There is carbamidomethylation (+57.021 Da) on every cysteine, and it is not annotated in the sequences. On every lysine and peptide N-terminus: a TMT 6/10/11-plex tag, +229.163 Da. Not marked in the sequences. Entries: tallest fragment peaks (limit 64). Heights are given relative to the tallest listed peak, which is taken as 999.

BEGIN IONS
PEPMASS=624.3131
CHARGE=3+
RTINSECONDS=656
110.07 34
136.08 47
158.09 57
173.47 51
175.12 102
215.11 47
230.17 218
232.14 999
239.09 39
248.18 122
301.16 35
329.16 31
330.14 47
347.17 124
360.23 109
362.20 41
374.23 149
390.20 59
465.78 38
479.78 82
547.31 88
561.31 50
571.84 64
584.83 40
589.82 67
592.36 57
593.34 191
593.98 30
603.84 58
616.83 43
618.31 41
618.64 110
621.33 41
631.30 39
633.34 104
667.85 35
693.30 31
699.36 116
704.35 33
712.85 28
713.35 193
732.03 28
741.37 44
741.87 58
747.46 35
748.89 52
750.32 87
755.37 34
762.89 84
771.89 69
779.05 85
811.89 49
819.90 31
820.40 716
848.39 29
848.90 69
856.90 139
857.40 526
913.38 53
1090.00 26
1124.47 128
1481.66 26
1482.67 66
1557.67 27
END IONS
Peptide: CKPNYGSCVN(+0.98)GR
ID confidence: very high, 99%
Mods: deamidation on N10
Theoretical neutral mass: 1869.9231 Da
Explained intensity: 61%
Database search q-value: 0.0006
Protein's organism: Chaetomium thermophilum
Residues the ladder does not order: P3-N4
Explained peaks:
imm. Y	136.08
y1-NH3	158.09
y1	175.12
y2-NH3	215.11
tag ion	230.17
y2	232.14
y3-H2O	329.16
y3-NH3	330.14
y3	347.17
a1	362.20
b2^2	374.23
b1	390.20
b4^2	479.78
b5^2	561.31
b6^2	589.82
parent-H2O^3	618.31
parent-NH3^3	618.64
b7^2	633.34
y6	693.30
b8-H2O^2	704.35
b8^2	713.35
y11^2	741.37
y11^2 M+1	741.87
b2	747.46
y7	750.32
b9^2	762.89
b10-NH3^2	811.89
b10^2	820.40
y8	913.38
y10	1124.47

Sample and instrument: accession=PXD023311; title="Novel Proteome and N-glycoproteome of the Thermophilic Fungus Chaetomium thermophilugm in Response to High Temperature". The sample comes from Thermochaetoides thermophila. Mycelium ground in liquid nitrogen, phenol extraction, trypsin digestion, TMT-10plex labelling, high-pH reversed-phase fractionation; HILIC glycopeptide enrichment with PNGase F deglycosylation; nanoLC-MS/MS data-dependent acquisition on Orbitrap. Conditions of this sample: strain: CGMCC 3.17990; material: mycelium; medium: CCM medium; time: 3 days growth; temperature: 30, 50 and 55 °C mixed in one TMT set; fraction: 12. Proteins were proteolysed with trypsin. Spectra were recorded on Q Exactive Plus using HCD fragmentation.